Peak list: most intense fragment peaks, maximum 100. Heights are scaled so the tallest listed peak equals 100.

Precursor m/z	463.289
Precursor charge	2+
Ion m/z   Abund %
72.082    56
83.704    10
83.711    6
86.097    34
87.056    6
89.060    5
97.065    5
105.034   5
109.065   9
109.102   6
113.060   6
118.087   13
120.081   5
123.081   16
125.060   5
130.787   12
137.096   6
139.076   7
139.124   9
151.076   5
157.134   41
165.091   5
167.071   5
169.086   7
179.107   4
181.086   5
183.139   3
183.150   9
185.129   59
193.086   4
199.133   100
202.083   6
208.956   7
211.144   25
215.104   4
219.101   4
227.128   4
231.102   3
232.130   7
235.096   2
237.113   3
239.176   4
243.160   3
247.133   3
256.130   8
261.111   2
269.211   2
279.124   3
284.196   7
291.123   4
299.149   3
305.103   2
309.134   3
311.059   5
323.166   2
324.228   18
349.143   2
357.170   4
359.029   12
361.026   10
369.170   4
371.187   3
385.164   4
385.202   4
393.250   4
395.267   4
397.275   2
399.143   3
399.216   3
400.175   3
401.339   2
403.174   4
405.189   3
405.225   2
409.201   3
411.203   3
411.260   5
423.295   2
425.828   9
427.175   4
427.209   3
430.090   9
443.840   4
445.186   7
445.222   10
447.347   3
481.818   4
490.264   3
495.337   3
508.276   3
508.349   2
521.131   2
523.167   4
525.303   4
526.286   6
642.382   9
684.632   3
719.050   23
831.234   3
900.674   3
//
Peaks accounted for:
b2 185.13
imm(V) 72.08
a2 157.13
imm(L/I) 86.10
int PLL 324.23
y1 118.09
y6 642.38
b3 284.20
y2 232.13
imm(N) 87.06
int PLLS 411.26
y2-NH3 215.10
int PLLSN 525.30
int LVPL 423.30
Candidate: ALVPLLSNV 0.80 or other 0.20

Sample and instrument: Taxonomy: Homo sapiens. Sample details: material: leukemic blasts; clinical group: acute myeloid leukemia; extract: MHC class I peptides. No protease step here; the peptides were measured undigested. Acquisition instrument: Q Exactive HF.